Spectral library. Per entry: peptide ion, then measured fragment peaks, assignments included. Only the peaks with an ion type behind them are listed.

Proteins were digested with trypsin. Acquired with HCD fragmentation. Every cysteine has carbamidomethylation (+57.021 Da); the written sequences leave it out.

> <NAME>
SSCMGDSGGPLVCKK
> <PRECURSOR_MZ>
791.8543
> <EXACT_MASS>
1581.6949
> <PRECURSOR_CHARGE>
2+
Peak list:
129.102/9 = y1-H2O
133.043/55 = imm(C(cam))
147.112/9 = y1
175.071/4 = b2
248.069/4 = int(SC)
264.083/6 = int(CM-CO)
275.207/13 = y2
289.132/13 = int(CK)
292.078/7 = int(CM)
335.101/38 = b3
349.098/5 = int(CMG)
435.237/67 = y3
464.126/12 = int(CMGD)
466.143/4 = b4
534.306/19 = y4
559.286/7 = y11++
624.806/13 = y12++
638.190/7 = b6
695.816/5 = y13-H2O++
696.311/10 = y13-NH3++
704.822/41 = y13++
744.442/18 = y6
748.338/13 = y14++
782.849/15 = p-H2O++
801.463/19 = y7
839.264/5 = b9
858.485/32 = y8
945.516/58 = y9
1049.400/6 = b11
1060.544/26 = y10
1117.565/100 = y11
1148.473/7 = b12
1248.605/50 = y12
1408.630/6 = y13
Certainty: 99%